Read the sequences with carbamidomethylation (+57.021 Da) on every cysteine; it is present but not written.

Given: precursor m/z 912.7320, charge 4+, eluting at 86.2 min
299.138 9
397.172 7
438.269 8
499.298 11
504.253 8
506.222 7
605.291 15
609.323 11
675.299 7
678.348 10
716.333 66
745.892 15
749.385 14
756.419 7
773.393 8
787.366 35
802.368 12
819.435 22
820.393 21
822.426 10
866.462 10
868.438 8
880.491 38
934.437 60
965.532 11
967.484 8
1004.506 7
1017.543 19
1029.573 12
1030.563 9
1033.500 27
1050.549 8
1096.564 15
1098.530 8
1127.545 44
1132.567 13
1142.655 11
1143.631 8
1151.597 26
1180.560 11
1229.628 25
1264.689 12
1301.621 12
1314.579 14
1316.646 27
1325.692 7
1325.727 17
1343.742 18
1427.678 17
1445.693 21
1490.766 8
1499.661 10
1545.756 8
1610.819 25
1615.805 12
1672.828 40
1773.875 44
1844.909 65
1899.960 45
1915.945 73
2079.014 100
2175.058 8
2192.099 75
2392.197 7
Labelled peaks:
y8: 880.491
y9 +H: 1017.543
y10 +D: 1132.567
y11 +P: 1229.628
y12 +S: 1316.646
y13 +E: 1445.693
y15 +AV: 1615.805
y16 +G: 1672.828
y17 +T: 1773.875
y18 +A: 1844.909
y19 +A: 1915.945
y20 +Y: 2079.014
y21 +I: 2192.099
y21++: 1096.564
y23 +SI: 2392.197
b9: 819.435
b11 +PL: 1029.573
b12 +L: 1142.655
b14 +NS: 1343.742
y13-H2O: 1427.678
y21-NH3: 2175.058
b14-H2O: 1325.727
internal PLLN: 438.269
Shortlist:
1. GKVFSASAAPLLNSIIYAATGAVESPDHPGHSILEK (secure)
Modified residues: none
Formula: C164H259N43O51
Theoretical neutral mass: 3646.8995 Da
Error: -0.2 ppm
Matched intensity: 51%
Bonds covered: 18 of 35
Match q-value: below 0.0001
Species: Sordaria macrospora
Another precursor seems to contribute: GYDPEITDIADYVLNK/2 at m/z 913.44, with b6 675.299, y9 1050.549, y10 1151.597, y13 1490.766

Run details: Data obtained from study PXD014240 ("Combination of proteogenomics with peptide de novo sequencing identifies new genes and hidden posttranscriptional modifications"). Derived from Sordaria macrospora. Sample details: strain: R19027 (wild type); genotype: wild type; genome: PRJNA391581; material: mycelium; time: 7 days; medium: BMM liquid medium; method: trypsin digestion, pH 8. Digestion of the proteins employed trypsin.